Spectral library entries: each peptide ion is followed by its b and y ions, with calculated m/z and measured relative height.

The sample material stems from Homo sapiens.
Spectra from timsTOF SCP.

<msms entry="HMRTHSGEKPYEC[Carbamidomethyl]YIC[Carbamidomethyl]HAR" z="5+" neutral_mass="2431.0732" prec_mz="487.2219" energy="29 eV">
<productMz>383.21 543.25 404.19 332.16 684.79 246.16 532.76 468.71 375.68 663.31 526.26 656.33 269.11 819.39 979.42 888.88 936.41 1108.47 425.21 581.28</productMz>
<ab>999 758 741 662 500 494 427 404 370 337 264 219 185 185 180 157 135 123 118 112</ab>
<annotation>"y3" "y4" "b7++" "b5++" "y10++" "y2" "b9++" "b8++" "b6++" "b5" "b4" "y5" "b2" "y6" "y7" "b14++" "b8" "y8" "b3" "b10++"</annotation>
</msms>

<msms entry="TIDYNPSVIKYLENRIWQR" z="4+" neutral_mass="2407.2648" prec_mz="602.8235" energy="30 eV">
<productMz>436.75 901.51 602.34 759.93 639.34 852.98 489.26 703.39 557.81 215.14 872.48 791.36 330.17 958.53 704.38</productMz>
<ab>999 824 744 656 613 532 510 510 503 452 401 394 379 379 87</ab>
<annotation>"y6++" "y14++" "y4" "y11++" "y9++" "y13++" "y3" "y10++" "y8++" "b2" "y6" "b7" "b3" "y15++" "b12++"</annotation>
</msms>

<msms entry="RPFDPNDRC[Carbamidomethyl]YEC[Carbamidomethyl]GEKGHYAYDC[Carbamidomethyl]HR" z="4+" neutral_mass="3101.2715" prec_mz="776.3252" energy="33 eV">
<productMz>661.29 516.26 653.79 561.23 589.74 725.81 834.34 898.86 750.30 472.21 401.23 984.40 821.34 587.24 727.35 1178.48</productMz>
<ab>999 909 869 809 669 659 559 559 549 519 509 509 440 390 280 100</ab>
<annotation>"b10++" "b4" "y10++" "y8++" "y9++" "b11++" "b13++" "b14++" "y5" "y3" "b3" "y7" "y6" "y4" "b6" "y9"</annotation>
</msms>

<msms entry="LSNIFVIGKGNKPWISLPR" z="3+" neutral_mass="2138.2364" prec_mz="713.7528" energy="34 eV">
<productMz>676.89 782.97 315.17 733.44 575.32 868.50 434.76 674.39 636.38 585.37 996.60 584.34 856.50 385.26 648.38 428.25 1013.58 1167.66 498.80 771.45 787.47 555.82 970.07 472.29 272.17 844.49 1110.64 913.05</productMz>
<ab>999 994 860 684 668 652 636 619 614 529 481 470 460 379 363 320 283 283 256 251 240 235 235 224 219 139 139 118</ab>
<annotation>"y12++" "y14++" "b3" "y13++" "b5" "y7" "y7++" "b6" "b12++" "y5" "y8" "y10++" "y15++" "y3" "y11++" "b4" "y18++" "y10" "y8++" "y6" "b7" "y9++" "y17++" "y4" "y2" "b8" "y9" "y16++"</annotation>
</msms>

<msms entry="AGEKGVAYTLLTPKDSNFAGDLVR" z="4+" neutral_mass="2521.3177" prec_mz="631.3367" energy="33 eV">
<productMz>559.32 387.27 630.36 443.22 611.31 777.43 388.70 873.97 613.33 389.22 710.36 978.50 602.83 715.41 274.19 439.22 542.29 659.84 816.44 877.44 552.31 258.11 502.30 990.53 776.39 386.20 823.45 873.46 955.50 891.47 1204.66 772.92 1093.53 1103.61</productMz>
<ab>999 401 394 391 359 336 301 301 291 284 252 242 239 239 226 223 220 188 181 175 168 162 152 152 149 142 142 139 133 116 91 71 71 65</ab>
<annotation>"y5" "y3" "y6" "b5" "y11++" "y7" "b8++" "y16++" "b7" "y7++" "y13++" "y9" "b12++" "b14++" "y2" "b9++" "b6" "y12++" "b16++" "b9" "b11++" "b3" "y4" "b10" "b8" "b4" "y15++" "b17++" "y17++" "y8" "b12" "b15++" "y10" "b11"</annotation>
</msms>

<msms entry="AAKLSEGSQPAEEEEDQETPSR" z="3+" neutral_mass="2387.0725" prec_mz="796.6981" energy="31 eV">
<productMz>758.82 359.20 520.77 674.78 585.29 872.45 610.26 744.39 436.73 836.37 1015.45 657.36 460.25 900.40 714.34 832.38 481.21 600.34 1040.54 545.74 866.37 485.25 778.86 271.18 649.81 471.29 894.88 295.15 1090.46 589.29 717.35 964.92 384.26 1169.58 262.15 961.42 822.85 1219.51 969.50</productMz>
<ab>999 987 892 660 619 565 553 535 500 488 488 482 458 440 422 422 416 404 404 392 375 369 369 357 345 309 303 291 291 285 280 268 256 202 166 143 131 131 65</ab>
<annotation>"y13++" "y3" "b11++" "y11++" "b12++" "b9" "y10++" "b8" "b9++" "b16++" "b19++" "b7" "y4" "b17++" "b14++" "y7" "y8++" "b6" "b11" "y9++" "y15++" "b10++" "b15++" "b3" "b13++" "b5" "y16++" "y5++" "y9" "y5" "y6" "b18++" "b4" "b12" "y2" "y8" "y14++" "y10" "b10"</annotation>
</msms>

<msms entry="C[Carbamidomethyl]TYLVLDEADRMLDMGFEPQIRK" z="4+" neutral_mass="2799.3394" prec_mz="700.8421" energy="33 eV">
<productMz>425.15 459.26 637.30 538.23 487.77 641.41 1082.53 917.52 868.43 974.54 750.39 770.45</productMz>
<ab>999 903 819 806 734 722 698 590 518 481 421 421</ab>
<annotation>"b3" "y7++" "b5" "b4" "y8++" "y5" "y18++" "y7" "y14++" "y8" "b6" "y6"</annotation>
</msms>

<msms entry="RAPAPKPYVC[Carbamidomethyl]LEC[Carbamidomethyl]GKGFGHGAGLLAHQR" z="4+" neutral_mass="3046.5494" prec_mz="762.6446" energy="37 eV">
<productMz>753.41 396.24 359.72 621.38 737.44 493.29 624.36 303.18 922.52 511.27 794.46</productMz>
<ab>999 908 772 518 427 390 363 236 218 173 82</ab>
<annotation>"y15++" "b4" "b7++" "b6" "y6" "b5" "y5" "y2" "y9" "y4" "y7"</annotation>
</msms>

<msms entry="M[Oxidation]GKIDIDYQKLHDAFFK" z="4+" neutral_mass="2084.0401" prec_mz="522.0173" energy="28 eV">
<productMz>561.27 706.35 512.29 877.46 648.84 439.23 567.31 764.37 395.19 627.31 789.38 333.16</productMz>
<ab>999 724 660 550 504 486 486 467 440 302 247 202</ab>
<annotation>"b5" "y11++" "y4" "y7" "y10++" "y7++" "y9++" "y6" "b7++" "y5" "b7" "b3"</annotation>
</msms>